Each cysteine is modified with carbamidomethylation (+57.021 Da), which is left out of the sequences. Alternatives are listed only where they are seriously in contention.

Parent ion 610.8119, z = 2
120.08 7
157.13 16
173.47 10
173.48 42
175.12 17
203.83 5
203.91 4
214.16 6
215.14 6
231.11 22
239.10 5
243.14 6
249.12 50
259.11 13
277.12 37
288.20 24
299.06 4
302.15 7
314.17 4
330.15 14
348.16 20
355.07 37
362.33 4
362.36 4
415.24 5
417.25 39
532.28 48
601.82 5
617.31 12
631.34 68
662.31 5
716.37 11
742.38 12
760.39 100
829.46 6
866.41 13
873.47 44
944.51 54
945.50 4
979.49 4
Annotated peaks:
- immonium F, 120.08
- y1, 175.12
- int. IE-CO, 215.14
- int. IE, 243.14
- a2, 249.12
- b2-H2O, 259.11
- b2, 277.12
- y2, 288.20
- int. AIE, 314.17
- b3-H2O, 330.15
- b3, 348.16
- y3, 417.25
- y4, 532.28
- y5, 631.34
- y6-H2O, 742.38
- y6, 760.39
- y7, 873.47
- y8, 944.51
Suggested sequence: EFAIEVN(deam)EIR
Confidence: 99%
Close rivals: n/a
Modified residues: deamidation on N7
Monoisotopic mass: 1219.6085 Da
Precursor mass error: +0.6 ppm
Bonds covered: 8 of 9
Source protein: Small ribosomal subunit protein uS3 (rpsC, Q72CH4)
Species: Nitratidesulfovibrio vulgaris
Order not fixed by the main ion series: E1-F2

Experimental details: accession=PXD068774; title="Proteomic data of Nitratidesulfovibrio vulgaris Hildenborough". Sample from Nitratidesulfovibrio vulgaris str. Hildenborough. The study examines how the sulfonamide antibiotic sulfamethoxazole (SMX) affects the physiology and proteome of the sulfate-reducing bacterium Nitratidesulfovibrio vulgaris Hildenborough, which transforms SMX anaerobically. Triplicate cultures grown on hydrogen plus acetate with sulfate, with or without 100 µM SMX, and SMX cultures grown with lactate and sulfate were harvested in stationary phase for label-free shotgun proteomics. The sample: strain: Hildenborough DSM 644; material: whole cell pellet; treatment: no sulfamethoxazole; dose: 0 µM; medium: hydrogen, acetate, sulfate; time: day 31, late stationary phase; extract: tryptic digest of crude extract. Proteins were cut into peptides with trypsin. Recorded with HCD fragmentation (instrument: Orbitrap Fusion).